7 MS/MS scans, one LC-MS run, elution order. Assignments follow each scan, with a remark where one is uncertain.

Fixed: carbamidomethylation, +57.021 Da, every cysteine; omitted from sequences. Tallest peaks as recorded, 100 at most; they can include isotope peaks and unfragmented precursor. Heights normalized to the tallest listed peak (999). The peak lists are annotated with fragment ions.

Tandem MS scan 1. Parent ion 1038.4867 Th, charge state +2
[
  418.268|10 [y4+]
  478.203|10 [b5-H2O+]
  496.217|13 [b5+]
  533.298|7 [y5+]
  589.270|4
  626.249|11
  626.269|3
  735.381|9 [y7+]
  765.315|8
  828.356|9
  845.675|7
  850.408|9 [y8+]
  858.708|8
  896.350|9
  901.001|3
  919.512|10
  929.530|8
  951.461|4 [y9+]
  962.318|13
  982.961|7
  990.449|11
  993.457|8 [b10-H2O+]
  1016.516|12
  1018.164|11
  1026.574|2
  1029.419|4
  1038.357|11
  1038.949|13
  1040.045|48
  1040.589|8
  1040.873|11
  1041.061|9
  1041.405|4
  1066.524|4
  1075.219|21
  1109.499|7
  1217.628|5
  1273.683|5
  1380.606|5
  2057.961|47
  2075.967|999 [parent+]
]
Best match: EAGTHETTAINTDTTDIGTK
P(correct): 60%

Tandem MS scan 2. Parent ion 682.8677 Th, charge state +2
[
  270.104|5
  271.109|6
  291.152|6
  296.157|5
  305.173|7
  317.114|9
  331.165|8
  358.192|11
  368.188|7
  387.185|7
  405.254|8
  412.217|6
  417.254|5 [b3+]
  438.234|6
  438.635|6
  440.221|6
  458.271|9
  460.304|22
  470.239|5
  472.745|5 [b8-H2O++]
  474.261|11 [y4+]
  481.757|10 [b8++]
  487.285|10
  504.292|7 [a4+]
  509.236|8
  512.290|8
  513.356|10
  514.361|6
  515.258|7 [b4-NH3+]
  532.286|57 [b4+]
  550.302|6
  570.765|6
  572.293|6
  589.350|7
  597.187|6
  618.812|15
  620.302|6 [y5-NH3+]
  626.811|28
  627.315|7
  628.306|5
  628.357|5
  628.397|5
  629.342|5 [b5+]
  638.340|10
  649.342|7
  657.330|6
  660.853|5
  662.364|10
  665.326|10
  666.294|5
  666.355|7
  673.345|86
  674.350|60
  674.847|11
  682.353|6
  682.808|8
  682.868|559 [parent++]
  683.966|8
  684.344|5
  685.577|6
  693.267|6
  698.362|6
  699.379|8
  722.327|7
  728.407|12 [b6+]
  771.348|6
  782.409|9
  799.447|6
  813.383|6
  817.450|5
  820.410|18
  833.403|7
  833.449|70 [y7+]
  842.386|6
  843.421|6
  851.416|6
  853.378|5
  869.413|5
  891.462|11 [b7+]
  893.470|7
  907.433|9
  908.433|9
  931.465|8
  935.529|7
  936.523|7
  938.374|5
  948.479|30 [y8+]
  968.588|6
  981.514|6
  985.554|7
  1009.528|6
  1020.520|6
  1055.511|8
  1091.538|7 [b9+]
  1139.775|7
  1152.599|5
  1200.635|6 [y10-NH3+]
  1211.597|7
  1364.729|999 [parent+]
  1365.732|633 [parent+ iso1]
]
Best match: FLRDPVYAEVR
P(correct): 90%
Precursor mass error: -2.9 ppm

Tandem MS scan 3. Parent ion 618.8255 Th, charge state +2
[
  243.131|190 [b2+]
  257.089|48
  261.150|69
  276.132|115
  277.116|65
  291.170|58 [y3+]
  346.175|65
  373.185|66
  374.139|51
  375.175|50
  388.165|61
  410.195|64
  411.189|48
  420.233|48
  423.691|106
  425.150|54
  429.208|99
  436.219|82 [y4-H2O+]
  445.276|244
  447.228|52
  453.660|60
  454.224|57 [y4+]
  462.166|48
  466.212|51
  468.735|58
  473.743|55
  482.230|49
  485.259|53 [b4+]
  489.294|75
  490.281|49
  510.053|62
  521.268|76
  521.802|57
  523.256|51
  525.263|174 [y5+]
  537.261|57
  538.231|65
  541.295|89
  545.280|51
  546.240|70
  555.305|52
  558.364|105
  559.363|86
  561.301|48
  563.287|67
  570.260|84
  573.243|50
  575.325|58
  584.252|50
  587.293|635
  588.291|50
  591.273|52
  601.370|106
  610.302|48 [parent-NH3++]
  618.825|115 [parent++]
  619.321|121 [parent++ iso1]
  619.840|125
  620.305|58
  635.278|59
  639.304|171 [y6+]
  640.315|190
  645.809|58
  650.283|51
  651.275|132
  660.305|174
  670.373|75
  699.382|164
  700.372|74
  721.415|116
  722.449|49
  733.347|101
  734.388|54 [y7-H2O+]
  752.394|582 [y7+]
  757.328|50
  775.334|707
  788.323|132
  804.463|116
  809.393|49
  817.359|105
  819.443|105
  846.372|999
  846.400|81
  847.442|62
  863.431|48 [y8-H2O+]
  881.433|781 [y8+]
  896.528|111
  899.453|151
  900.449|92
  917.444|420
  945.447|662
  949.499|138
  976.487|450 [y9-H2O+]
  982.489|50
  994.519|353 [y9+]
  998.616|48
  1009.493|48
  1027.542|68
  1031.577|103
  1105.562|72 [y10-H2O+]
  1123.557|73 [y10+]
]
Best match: LEIELNAYGSK
P(correct): 99%
Precursor mass error: -2.7 ppm
Further peaks fit a co-eluting peptide: RAPFDLFENK, charge 2, m/z 618.82; its peaks: y4+ 537.261, b5+ 587.293, b6+ 700.372, b7+ 847.442, y8+ 1009.493

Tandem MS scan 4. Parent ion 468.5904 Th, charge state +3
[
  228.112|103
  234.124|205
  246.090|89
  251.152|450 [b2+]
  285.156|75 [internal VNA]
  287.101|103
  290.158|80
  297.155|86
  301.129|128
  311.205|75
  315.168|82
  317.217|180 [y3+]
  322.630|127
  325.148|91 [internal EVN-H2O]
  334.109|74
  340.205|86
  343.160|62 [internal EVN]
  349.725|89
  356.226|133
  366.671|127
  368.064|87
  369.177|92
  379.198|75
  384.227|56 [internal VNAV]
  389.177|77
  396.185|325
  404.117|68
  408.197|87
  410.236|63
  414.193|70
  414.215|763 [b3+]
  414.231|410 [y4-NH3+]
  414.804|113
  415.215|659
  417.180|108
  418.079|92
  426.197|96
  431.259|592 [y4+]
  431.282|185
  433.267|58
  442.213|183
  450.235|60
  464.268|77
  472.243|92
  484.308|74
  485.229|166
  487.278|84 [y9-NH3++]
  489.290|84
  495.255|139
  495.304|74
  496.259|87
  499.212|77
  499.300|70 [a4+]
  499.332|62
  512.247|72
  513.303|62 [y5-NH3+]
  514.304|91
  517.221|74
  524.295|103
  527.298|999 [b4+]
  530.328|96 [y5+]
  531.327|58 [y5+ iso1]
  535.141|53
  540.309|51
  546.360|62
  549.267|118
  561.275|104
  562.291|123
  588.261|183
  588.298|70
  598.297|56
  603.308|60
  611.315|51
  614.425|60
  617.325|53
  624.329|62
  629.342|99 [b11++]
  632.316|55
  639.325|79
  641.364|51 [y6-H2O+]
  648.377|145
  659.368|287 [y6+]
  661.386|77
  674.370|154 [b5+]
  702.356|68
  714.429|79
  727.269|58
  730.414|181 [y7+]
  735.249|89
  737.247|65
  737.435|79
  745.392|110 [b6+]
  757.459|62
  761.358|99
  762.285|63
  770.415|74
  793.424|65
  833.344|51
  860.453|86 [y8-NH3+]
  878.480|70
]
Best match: IHYLFAEVNAVK
P(correct): 90%
Precursor mass error: -8.2 ppm

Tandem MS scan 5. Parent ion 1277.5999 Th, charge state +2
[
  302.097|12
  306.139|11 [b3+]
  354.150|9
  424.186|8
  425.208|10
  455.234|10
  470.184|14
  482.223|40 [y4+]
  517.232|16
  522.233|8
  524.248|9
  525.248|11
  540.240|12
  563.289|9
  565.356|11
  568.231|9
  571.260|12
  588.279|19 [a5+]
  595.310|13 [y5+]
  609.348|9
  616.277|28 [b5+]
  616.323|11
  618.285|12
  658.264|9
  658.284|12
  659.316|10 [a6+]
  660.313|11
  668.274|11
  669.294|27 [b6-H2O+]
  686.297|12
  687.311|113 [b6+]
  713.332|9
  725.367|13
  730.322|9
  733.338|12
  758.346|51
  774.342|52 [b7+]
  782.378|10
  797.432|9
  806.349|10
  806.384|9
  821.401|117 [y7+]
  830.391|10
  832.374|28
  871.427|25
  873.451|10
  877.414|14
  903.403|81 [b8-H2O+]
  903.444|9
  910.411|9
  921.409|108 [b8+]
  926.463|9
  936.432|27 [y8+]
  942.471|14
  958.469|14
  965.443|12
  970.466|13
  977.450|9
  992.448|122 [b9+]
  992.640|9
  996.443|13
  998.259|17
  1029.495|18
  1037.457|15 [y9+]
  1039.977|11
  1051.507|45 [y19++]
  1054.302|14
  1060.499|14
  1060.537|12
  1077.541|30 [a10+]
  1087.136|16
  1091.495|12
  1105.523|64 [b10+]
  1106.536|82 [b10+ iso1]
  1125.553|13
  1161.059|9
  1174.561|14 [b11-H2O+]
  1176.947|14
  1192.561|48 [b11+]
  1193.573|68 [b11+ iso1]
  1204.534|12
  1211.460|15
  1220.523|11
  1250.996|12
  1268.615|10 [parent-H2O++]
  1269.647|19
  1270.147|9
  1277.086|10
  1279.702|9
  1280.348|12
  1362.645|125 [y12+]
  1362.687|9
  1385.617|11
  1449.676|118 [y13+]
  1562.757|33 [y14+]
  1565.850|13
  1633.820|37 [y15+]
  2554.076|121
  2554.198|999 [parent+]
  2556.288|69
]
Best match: AYAFYASFAISPEVTDPELDGYK
P(correct): 99%
Precursor mass error: -3.9 ppm

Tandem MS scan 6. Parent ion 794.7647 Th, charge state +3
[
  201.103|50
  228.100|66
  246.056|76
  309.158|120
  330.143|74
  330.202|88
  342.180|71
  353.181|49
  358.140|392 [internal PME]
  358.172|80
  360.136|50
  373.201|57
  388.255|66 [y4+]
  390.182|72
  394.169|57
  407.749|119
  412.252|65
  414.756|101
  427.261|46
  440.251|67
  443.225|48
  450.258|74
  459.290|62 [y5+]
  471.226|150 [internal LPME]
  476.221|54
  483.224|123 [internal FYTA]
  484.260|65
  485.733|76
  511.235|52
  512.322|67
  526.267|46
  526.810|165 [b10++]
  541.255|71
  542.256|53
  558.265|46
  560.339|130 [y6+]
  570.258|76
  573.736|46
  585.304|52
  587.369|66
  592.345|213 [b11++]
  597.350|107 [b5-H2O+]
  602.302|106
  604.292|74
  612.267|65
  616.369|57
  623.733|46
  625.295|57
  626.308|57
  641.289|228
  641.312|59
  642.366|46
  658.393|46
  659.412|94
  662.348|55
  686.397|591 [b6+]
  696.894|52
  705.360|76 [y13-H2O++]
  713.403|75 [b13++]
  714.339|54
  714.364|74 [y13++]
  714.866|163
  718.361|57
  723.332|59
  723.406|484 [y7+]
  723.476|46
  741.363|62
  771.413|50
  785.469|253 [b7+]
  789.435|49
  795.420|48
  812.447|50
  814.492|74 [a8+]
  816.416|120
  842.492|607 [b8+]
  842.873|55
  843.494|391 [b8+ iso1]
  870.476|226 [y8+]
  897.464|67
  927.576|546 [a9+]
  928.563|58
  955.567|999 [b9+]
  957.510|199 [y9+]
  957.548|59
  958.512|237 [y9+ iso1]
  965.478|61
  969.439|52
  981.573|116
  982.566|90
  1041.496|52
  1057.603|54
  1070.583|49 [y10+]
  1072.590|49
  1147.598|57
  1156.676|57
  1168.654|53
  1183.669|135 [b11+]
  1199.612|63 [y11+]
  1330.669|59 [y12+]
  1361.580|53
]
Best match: RIFPTAVGLPMELSFYTAAVAK
P(correct): 99%
Precursor mass error: -4.0 ppm

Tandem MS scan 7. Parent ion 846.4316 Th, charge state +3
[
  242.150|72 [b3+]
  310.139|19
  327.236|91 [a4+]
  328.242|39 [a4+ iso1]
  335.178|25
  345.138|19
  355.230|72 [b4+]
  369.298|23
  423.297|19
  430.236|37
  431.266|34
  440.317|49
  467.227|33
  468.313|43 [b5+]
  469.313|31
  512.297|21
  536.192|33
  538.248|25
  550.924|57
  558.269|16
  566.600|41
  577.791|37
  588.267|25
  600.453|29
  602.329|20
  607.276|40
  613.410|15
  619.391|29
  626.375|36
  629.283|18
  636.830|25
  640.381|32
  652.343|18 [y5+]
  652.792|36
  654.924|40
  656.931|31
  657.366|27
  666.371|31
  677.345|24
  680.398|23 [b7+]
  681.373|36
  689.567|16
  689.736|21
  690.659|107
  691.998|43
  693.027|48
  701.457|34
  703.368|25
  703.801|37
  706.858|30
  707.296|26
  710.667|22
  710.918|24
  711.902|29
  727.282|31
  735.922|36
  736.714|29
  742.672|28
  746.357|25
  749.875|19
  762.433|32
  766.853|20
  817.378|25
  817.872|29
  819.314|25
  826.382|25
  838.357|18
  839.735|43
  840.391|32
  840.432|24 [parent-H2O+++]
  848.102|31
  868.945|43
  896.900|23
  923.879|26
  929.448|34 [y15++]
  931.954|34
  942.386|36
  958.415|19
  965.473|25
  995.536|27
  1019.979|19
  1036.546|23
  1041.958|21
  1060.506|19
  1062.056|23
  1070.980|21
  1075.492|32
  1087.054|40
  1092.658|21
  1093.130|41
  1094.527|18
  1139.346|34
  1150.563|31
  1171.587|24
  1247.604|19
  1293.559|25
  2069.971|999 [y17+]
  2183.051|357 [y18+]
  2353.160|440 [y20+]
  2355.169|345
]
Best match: ALGLLPDDFVEDKETEINFLMK
P(correct): 90%
Precursor mass error: -1.6 ppm

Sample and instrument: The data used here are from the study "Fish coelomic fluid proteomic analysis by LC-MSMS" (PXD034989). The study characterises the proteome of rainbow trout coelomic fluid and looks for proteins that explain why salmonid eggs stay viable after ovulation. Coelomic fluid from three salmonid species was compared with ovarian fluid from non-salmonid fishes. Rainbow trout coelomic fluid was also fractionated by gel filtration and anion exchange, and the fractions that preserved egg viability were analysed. Proteins were cut into peptides with trypsin. Instrument for these spectra: timsTOF Pro.